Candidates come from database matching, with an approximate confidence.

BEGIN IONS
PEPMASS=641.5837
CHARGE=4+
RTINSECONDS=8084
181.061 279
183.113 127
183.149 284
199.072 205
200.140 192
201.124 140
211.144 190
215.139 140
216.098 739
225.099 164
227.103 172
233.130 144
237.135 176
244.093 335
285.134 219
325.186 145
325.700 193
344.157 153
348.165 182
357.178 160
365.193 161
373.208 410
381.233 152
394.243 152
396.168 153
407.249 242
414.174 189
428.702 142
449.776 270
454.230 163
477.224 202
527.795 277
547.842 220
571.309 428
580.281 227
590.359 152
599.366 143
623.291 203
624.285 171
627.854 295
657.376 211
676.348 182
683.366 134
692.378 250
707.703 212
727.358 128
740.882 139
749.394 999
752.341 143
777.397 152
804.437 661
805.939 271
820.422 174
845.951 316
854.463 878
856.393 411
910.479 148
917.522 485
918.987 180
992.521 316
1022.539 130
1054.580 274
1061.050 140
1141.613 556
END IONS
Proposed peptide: SQQVHFEPLNEISHIFRQPEK [99%]
Modifications: none | Formula: C115H175N33O34 | Theoretical neutral mass: 2562.2979 Da | Precursor mass error: +3.0 ppm | Intensity explained: 76% | From protein: Dolichyl-diphosphooligosaccharide--protein glycosyltransferase subunit 2 (ostd-1, P91390) | Position in protein: 163-183 | Organism: Caenorhabditis elegans | Observed mass: 2562.306 Da | Stretches of unproven order: S1-Q2, R17-Q18, P19-K21
Annotated peaks:
| m/z | ion |
|---|---|
| 183.113 | internal IS-H2O |
| 183.149 | internal PL-CO |
| 199.072 | b2-NH3 |
| 201.124 | internal IS |
| 211.144 | internal PL |
| 216.098 | b2 |
| 225.099 | internal SH |
| 227.103 | internal EP |
| 237.135 | internal VH |
| 244.093 | internal NE |
| 285.134 | internal HF |
| 325.186 | internal PLN |
| 344.157 | b3 |
| 357.178 | internal LNE |
| 365.193 | internal QVH |
| 373.208 | y3 |
| 428.702 | b7²⁺ |
| 454.230 | internal EPLN |
| 477.224 | b8²⁺ |
| 527.795 | y8²⁺ |
| 571.309 | y9²⁺ |
| 580.281 | b5 |
| 627.854 | y10²⁺ |
| 657.376 | y5 |
| 683.366 | y11-H2O²⁺ |
| 692.378 | y11²⁺ |
| 707.703 | y17³⁺ |
| 727.358 | b6 |
| 740.882 | y12-NH3²⁺ |
| 749.394 | y12²⁺ |
| 804.437 | y6 |
| 805.939 | y13²⁺ |
| 845.951 | y14-NH3²⁺ |
| 854.463 | y14²⁺ |
| 856.393 | b7 |
| 910.479 | y15-NH3²⁺ |
| 917.522 | y7 |
| 918.987 | y15²⁺ |
| 992.521 | y16²⁺ |
| 1054.580 | y8 |
| 1061.050 | y17²⁺ |
| 1141.613 | y9 |

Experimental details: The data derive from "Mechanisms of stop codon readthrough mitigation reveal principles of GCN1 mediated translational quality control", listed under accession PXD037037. The study covers Caenorhabditis elegans and Homo sapiens. The proteins were cleaved with trypsin. The instrument was Q Exactive HF, and the fragmentation method was HCD.